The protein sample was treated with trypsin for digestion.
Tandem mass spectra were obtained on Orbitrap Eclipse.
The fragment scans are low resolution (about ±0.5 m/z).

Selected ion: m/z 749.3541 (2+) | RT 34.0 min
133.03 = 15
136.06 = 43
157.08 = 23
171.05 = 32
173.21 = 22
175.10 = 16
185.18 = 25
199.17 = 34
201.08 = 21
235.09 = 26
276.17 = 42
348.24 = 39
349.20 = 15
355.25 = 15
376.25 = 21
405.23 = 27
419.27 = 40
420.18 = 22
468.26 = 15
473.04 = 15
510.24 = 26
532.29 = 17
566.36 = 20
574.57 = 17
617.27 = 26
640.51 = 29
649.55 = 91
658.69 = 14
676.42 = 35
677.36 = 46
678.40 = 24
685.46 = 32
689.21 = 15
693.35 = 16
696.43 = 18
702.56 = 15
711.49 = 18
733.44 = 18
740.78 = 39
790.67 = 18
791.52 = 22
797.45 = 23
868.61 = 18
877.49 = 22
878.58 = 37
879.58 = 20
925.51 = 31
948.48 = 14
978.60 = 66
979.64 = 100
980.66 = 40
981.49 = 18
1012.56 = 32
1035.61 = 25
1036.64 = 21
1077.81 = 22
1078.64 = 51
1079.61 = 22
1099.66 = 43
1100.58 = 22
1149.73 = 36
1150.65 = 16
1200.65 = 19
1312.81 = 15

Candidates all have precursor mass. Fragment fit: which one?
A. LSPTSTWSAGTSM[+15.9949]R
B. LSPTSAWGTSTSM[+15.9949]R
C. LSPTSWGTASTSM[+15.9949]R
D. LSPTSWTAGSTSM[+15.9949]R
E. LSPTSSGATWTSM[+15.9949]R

E = LSPTSSGATWTSM[+15.9949]R.

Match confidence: very high
Annotated peaks: 649.55 [y12^2]; 1099.66 [y10]; 740.78 [precursor-H2O^2]; 1012.56 [y9]; 925.51 [y8]; 510.24 [y4]; 157.08 [y1-H2O]; 797.45 [y6]; 173.21 [a2]; 1100.58 [y10 13C]; 201.08 [b2]; 1200.65 [y11]; 868.61 [y7]; 696.43 [y5]; 175.10 [y1]; 468.26 [b5-H2O]